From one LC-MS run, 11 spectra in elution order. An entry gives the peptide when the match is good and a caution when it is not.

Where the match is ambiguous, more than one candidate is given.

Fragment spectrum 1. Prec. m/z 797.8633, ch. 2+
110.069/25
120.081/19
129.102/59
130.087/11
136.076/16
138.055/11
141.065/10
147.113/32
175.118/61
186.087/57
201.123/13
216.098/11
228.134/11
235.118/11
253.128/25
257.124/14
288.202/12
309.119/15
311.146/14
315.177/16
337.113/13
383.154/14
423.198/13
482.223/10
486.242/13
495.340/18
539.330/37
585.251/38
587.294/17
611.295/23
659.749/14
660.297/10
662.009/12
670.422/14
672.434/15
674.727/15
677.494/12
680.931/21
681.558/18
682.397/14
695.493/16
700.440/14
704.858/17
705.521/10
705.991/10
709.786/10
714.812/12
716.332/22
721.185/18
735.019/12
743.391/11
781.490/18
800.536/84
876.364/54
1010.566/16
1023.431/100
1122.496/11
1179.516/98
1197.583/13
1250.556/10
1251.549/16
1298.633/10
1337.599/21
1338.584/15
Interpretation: ANASAGVFC(cam)ETSSHR isolated at M+1, probability 99%
Mods: carbamidomethylation on C9; Share of listed intensity explained: 41%
Interpreted peaks: {"y1": 175.12, "y4": 486.24, "y5": 587.29, "y6": 716.33, "y7": 876.36, "y8": 1023.43, "y9": 1122.50, "y10": 1179.52, "y11": 1250.56, "y12": 1337.60, "b2": 186.09, "b3": 257.12, "y12-H2O 2+": 660.30, "SAG internal": 216.10, "AGV internal": 228.13, "imm(H)": 110.07, "imm(F)": 120.08, "y11 iso1": 1251.55}

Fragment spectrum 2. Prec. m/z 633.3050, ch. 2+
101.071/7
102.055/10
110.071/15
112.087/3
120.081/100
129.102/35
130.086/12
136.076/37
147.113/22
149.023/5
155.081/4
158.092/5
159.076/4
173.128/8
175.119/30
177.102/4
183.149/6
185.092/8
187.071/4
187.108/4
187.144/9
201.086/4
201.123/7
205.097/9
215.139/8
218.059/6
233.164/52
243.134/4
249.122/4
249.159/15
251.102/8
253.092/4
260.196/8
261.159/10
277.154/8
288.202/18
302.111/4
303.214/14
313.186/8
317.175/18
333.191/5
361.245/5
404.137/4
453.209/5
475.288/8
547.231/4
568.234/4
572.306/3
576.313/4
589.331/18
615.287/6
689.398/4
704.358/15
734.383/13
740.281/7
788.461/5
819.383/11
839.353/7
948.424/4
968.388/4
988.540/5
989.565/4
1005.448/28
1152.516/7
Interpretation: IFGEDN(deam)NNTIK, probability 98%
Mods: deamidation on N6; Precursor mass error: +1.5 ppm; Share of listed intensity explained: 54%
Interpreted peaks: {"y1": 147.11, "y2": 260.20, "y3": 361.25, "y4": 475.29, "y5": 589.33, "y6": 704.36, "y7": 819.38, "y8": 948.42, "y9": 1005.45, "y10": 1152.52, "b2": 261.16, "y1-H2O": 129.10, "y1-NH3": 130.09, "y5-NH3": 572.31, "a2": 233.16, "GE-CO internal": 159.08, "FG-CO internal": 177.10, "GE internal": 187.07, "TI-CO internal": 187.14, "FG internal": 205.10, "TI internal": 215.14, "imm(E)": 102.06, "imm(F)": 120.08}

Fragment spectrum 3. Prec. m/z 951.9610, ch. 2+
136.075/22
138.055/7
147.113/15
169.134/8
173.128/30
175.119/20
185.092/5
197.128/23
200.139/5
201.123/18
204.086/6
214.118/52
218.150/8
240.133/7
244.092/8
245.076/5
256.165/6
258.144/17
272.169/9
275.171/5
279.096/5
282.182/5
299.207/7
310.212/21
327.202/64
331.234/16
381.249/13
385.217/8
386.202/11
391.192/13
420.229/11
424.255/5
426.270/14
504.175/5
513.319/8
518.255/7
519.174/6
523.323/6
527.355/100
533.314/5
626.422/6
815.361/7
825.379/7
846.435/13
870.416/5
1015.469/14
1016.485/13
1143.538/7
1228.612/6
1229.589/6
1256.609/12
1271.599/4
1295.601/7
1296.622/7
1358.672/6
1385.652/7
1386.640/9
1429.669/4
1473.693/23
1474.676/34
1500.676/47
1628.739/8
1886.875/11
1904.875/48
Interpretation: SIADDERLN(deam)QLEDQQK, probability 90%
Mods: deamidation on N9; Precursor mass error: +5.7 ppm; Share of listed intensity explained: 22%
Interpreted peaks: {"y1": 147.11, "y2": 275.17, "y4": 518.26, "b2": 201.12, "b9": 1015.47, "b11": 1256.61, "b12": 1385.65, "b13": 1500.68, "b14": 1628.74, "y2-NH3": 258.14, "y3-H2O": 385.22, "y3-NH3": 386.20, "a2": 173.13, "a11": 1228.61}

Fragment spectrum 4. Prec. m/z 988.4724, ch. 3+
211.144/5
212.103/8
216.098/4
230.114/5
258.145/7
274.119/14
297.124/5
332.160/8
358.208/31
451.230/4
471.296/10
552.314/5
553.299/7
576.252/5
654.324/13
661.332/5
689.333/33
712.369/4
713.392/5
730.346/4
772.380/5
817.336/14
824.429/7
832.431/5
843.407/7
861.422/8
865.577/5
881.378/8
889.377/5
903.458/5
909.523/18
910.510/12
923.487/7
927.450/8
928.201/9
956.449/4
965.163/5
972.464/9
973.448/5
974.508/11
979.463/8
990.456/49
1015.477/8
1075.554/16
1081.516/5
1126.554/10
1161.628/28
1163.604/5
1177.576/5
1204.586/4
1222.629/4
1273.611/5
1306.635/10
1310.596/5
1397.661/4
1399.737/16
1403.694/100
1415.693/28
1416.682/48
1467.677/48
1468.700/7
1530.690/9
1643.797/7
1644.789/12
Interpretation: VDHSHITAEPPTNYEDVM(ox)PVNQLPNK isolated at M+2, probability 70%; else VDHSHITAEPPTN(deam)YEDVM(ox)PVNQLPNK isolated at M+1, probability 15%
The extra dalton could be deamidation or an isotope peak.
Interpreted peaks, assuming the first: {"y3": 358.21, "y4": 471.30, "y6": 713.39, "y8": 909.52, "b5": 576.25, "b6": 689.33, "b8": 861.42, "b9": 990.46, "b7-H2O": 772.38, "b8-H2O": 843.41, "b9-H2O": 972.46, "PVNQL internal": 552.31}

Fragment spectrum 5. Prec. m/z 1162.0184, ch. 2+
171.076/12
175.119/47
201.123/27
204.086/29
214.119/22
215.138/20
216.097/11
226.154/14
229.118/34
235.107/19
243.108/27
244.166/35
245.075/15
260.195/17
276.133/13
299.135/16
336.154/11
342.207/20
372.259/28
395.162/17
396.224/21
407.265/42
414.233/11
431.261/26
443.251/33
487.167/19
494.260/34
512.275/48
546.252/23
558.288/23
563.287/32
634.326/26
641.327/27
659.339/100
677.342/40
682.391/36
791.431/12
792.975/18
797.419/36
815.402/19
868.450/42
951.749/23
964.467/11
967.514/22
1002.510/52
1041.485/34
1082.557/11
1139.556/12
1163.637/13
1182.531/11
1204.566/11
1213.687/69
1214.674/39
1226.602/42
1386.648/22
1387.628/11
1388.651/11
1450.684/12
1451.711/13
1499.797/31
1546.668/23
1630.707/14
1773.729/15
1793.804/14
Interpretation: VNQSTVM(ox)C(cam)C(cam)SGDVADFQFLK isolated at M+1, probability 98%
Mods: oxidation on M7, carbamidomethylation on C8 and carbamidomethylation on C9; Share of listed intensity explained: 20%
Interpreted peaks: {"y2": 260.20, "y3": 407.27, "y5": 682.39, "y6": 797.42, "y7": 868.45, "y8": 967.51, "y9": 1082.56, "y10": 1139.56, "y11": 1226.60, "y12": 1386.65, "y13": 1546.67, "b2": 214.12}

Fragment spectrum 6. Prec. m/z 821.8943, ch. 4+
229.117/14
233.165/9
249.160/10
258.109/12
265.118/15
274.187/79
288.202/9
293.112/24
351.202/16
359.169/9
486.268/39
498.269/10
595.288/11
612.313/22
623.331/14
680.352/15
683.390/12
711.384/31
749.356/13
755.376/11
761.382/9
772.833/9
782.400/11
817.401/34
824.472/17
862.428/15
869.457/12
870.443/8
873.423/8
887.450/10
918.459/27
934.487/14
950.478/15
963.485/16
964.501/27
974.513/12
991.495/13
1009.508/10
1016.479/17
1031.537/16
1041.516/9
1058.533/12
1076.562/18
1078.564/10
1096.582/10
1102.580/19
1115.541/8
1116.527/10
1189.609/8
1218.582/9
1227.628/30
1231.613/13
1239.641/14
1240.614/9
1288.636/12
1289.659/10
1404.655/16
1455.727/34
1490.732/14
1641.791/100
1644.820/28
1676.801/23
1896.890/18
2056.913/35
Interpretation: EAGFPPGVFNVIC(cam)GYGETTGEALTHH(cam)PDVR, probability 40%; else EAGFPPGVFNVIC(cam)GYGETTGEALTH(cam)HPDVR, probability 35%; else something else, probability 25%
Localization is not certain.
Interpreted peaks, assuming the first: {"y2": 274.19, "y4": 486.27, "y5": 680.35, "y6": 817.40, "y7": 918.46, "y8": 1031.54, "y9": 1102.58, "y10": 1231.61, "y11": 1288.64, "y13": 1490.73, "y15": 1676.80, "y17": 1896.89, "y18": 2056.91, "b3": 258.11, "b8": 755.38, "b10": 1016.48, "b11": 1115.54, "PPGV internal": 351.20, "PPGVF internal": 498.27, "PPGVFN internal": 612.31}

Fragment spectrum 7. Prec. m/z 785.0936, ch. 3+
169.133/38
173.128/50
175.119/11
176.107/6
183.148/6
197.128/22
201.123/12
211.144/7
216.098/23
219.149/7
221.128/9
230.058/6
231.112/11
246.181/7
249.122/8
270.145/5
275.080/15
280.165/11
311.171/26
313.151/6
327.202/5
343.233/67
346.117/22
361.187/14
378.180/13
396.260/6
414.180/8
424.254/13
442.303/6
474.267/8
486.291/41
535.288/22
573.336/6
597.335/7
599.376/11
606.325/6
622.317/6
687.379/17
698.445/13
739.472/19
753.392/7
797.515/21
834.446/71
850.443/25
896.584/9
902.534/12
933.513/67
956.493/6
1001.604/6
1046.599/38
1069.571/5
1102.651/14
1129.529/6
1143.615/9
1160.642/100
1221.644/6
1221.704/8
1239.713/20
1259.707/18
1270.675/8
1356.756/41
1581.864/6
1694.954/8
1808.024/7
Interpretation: SLC(cam)NALLN(deam)NLHTVYPLSVPVK, probability 55%; else SLC(cam)NALLNN(deam)LHTVYPLSVPVK, probability 35%
Localization is not certain.
Interpreted peaks, assuming the first: {"y2": 246.18, "y3": 343.23, "y4": 442.30, "y7": 739.47, "y8": 902.53, "y9": 1001.60, "y10": 1102.65, "y11": 1239.71, "y14": 1581.86, "y15": 1694.95, "y16": 1808.02, "b2": 201.12, "b17 2+": 956.49, "y11-H2O": 1221.70, "a2": 173.13, "C(cam)NA internal": 346.12}

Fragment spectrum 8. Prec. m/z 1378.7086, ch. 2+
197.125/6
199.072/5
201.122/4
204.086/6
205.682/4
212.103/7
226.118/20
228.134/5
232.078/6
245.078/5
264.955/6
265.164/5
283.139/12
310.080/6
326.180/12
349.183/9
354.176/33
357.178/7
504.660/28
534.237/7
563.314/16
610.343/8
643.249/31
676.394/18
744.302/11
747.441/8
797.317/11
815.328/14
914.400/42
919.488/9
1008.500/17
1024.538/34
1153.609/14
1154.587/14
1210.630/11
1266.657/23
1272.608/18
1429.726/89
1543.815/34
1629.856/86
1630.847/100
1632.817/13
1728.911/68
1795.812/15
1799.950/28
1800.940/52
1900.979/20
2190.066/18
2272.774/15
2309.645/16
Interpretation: IVPGAGAC(cam)ETAVSIYLENYALTLSSR isolated at M+1, probability 90%
Mods: carbamidomethylation on C8; Share of listed intensity explained: 62%
Interpreted peaks: {"y3": 349.18, "y5": 563.31, "y6": 676.39, "y7": 747.44, "y9": 1024.54, "y11": 1266.66, "y12": 1429.73, "y14": 1629.86, "y15": 1728.91, "y16": 1799.95, "y17": 1900.98, "y19": 2190.07, "SI internal": 201.12, "PGA internal": 226.12, "PGAG internal": 283.14, "PGAGA internal": 354.18, "LEN internal": 357.18, "y14 iso1": 1630.85, "y16 iso1": 1800.94}

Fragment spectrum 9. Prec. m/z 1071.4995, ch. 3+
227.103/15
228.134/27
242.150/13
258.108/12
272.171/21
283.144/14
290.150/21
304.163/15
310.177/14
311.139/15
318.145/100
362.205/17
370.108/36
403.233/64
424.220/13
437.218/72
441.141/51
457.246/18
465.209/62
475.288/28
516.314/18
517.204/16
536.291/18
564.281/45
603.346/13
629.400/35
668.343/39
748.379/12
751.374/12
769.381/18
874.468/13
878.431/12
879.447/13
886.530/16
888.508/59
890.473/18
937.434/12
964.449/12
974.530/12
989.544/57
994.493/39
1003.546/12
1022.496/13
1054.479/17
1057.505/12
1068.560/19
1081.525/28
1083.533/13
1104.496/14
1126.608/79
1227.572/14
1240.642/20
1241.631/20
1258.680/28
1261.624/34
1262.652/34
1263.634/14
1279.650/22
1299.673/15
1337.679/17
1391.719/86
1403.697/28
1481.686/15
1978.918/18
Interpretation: IPGYFVYTDLFDDDM(ox)YNHTMQLLVER isolated at M+1, probability 75%; else IP(ox)GYFVYTDLFDDDMYNHTMQLLVER isolated at M+1, probability 15%
Localization is not certain.
Interpreted peaks, assuming the first: {"y2": 304.16, "y3": 403.23, "y4": 516.31, "y5": 629.40, "y7": 888.51, "y8": 989.54, "y9": 1126.61, "y10": 1240.64, "y11": 1403.70, "PGY internal": 318.15, "PGYFV internal": 564.28}

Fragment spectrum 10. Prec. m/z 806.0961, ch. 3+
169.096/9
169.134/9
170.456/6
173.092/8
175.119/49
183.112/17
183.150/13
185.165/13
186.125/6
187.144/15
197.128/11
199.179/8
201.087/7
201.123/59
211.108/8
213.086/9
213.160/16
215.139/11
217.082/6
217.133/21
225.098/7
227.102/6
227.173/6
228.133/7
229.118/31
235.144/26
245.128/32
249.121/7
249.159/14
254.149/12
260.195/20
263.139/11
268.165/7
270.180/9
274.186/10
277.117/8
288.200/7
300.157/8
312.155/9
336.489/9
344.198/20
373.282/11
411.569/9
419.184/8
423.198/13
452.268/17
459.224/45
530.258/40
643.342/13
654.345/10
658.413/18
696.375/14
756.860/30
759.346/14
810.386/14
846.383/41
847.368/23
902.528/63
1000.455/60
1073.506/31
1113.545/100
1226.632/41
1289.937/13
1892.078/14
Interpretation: VYIDMHSPGIIVGMPFVDAILK isolated at M+1, probability 90%
Mods: none; Share of listed intensity explained: 50%
Interpreted peaks: {"y2": 260.20, "y3": 373.28, "y3 2+": 187.14, "y6": 658.41, "y8": 902.53, "b2": 263.14, "b6": 759.35, "b7": 846.38, "b9": 1000.46, "b10": 1113.55, "b11": 1226.63, "b2-H2O": 245.13, "b12-H2O 2+": 654.35, "a2": 235.14, "PGI internal": 268.17, "IVG internal": 270.18, "DAI internal": 300.16, "PFV internal": 344.20, "PFVD internal": 459.22, "PFVDA internal": 530.26, "PFVDAI internal": 643.34}

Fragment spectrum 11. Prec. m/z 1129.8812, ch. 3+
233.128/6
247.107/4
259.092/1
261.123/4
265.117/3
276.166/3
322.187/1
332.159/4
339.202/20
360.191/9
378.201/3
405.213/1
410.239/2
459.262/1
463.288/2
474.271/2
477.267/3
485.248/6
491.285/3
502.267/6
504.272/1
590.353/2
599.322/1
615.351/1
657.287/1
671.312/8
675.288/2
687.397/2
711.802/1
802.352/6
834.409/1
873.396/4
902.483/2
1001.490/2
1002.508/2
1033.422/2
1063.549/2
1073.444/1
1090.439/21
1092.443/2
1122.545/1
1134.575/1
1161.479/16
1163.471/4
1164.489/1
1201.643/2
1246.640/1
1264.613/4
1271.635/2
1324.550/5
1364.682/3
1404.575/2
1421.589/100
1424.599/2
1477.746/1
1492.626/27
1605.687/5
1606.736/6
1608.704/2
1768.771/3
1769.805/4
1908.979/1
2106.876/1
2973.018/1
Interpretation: YTIIVSATASDAAP(ox)LQYLAPYAGC(cam)AMGEYFR isolated at M+1, probability 99%
Mods: oxidation on P14 and carbamidomethylation on C24; Share of listed intensity explained: 71%
Interpreted peaks: {"y2": 322.19, "y3": 485.25, "y5": 671.31, "y6": 802.35, "y7": 873.40, "y8": 1033.42, "y9": 1090.44, "y10": 1161.48, "y11": 1324.55, "y12": 1421.59, "y13": 1492.63, "y15": 1768.77, "b2": 265.12, "b3": 378.20, "b4": 491.29, "b5": 590.35, "y12-NH3": 1404.58, "b2-H2O": 247.11, "b3-H2O": 360.19, "b9-H2O": 902.48, "b13-H2O": 1246.64, "a4": 463.29, "PY-CO internal": 233.13, "PY internal": 261.12, "APY internal": 332.16, "LQY internal": 405.21}

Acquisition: In terms of species, the sample is from Schistosoma mansoni. The enzyme used for digestion was trypsin.